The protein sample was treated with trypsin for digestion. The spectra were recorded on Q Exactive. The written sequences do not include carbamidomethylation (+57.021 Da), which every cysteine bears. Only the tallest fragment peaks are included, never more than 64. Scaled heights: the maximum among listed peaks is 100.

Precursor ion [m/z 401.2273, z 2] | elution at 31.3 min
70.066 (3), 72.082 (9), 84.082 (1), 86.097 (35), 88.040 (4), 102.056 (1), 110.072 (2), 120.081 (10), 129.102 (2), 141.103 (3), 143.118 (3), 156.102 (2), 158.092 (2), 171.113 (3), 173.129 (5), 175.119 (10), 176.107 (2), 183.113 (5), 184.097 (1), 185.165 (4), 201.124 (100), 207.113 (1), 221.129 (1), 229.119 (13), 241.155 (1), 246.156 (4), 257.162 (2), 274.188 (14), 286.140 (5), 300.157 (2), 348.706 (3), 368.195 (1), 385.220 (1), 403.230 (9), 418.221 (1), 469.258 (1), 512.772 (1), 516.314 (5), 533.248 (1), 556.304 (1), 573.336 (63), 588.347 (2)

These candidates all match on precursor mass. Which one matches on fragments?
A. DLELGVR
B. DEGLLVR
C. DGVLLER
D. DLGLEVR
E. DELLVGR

Candidate D: DLGLEVR. Matched b and y ion counts: 4 for A, 2 for B, 2 for C, 7 for D and 1 for E.

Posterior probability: 0.99
Interpreted peaks:
72.082	immonium V
86.097	immonium L/I
88.040	a1
102.056	immonium E
143.118	int LG-CO
158.092	y1-NH3
171.113	int LG
175.119	y1
201.124	a2
229.119	b2
257.162	y2-NH3
274.188	y2
286.140	b3
300.157	int GLE
385.220	y3-H2O
403.230	y3
516.314	y4
556.304	y5-NH3
573.336	y5